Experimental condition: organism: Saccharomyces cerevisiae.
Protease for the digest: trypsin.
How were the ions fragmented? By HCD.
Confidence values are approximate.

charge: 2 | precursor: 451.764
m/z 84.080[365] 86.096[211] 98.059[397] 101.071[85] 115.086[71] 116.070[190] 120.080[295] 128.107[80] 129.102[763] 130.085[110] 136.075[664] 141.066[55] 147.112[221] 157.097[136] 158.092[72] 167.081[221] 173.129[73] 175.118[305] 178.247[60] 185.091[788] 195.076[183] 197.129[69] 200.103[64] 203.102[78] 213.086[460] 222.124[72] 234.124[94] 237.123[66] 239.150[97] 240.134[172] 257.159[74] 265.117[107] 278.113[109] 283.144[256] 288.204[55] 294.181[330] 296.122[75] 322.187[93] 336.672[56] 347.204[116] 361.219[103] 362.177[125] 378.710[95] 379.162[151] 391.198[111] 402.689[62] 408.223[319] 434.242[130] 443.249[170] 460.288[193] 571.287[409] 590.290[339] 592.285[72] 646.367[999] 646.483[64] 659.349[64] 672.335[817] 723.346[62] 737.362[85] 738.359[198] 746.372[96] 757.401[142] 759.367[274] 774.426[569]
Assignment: KQWLTAR
Certainty: firm, 99%
PTMs: none
Elemental formula: C41H67N13O10
Matched intensity: 26%
Bonds covered: 5 of 6
Precursor neutral mass: 901.513 Da
Marked peaks:
Imm-K-NH3	84.080
Imm-L/I	86.096
Imm-Q	101.071
y1-NH3	158.092
y1	175.118
b2-H2O	239.150
b2-NH3	240.134
b2	257.159
y3	347.204
y6-H2O++	378.710
y4	460.288
y5	646.367
y6-NH3	757.401
y6	774.426